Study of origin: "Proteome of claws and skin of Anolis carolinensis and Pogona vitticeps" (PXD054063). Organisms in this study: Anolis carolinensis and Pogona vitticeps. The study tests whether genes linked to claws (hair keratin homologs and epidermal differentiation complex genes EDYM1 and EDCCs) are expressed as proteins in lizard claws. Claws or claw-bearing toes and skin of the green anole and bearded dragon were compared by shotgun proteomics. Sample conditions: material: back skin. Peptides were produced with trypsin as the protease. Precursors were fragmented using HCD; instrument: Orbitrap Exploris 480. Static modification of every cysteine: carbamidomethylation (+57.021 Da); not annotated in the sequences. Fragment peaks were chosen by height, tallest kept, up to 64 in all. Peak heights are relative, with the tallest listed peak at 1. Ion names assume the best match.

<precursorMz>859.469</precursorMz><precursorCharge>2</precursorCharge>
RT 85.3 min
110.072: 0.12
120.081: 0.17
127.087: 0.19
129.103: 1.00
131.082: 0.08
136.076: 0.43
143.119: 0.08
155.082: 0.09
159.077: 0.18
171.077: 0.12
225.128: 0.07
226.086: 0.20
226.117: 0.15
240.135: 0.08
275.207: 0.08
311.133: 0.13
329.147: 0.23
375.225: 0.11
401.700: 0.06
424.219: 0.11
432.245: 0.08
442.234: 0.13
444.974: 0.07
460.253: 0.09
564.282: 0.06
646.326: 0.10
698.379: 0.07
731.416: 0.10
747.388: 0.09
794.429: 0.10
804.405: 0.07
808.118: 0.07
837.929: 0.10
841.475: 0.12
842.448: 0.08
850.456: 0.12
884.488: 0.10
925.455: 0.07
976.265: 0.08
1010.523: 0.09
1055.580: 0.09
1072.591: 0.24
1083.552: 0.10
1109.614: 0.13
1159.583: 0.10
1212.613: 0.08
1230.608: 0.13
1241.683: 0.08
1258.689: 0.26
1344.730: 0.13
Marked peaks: 1258.689 (y10) | 1072.591 (y9) | 329.147 (b4-18) | 159.077 (b2) | 442.234 (b5-18) | 1230.608 (b11) | 850.456 (precursor-18^2+) | 841.475 (y7-18) | 375.225 (y3) | 731.416 (y6) | 646.326 (b6) | 1055.580 (y9-17) | 131.082 (a2) | 842.448 (y7-17) | 1212.613 (b11-18)
Best match: SASTLWNVQKDLKDL
Confidence: 0.90
Elemental formula: C76H124N20O25; Calculated mass: 1716.9046 Da; Backbone bonds with an ion: 6 of 14; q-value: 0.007; Taxon: Pogona vitticeps; Residues whose order the peaks leave open: S1-A2, S3-L5, N7-Q9, K10-D11, K13-L15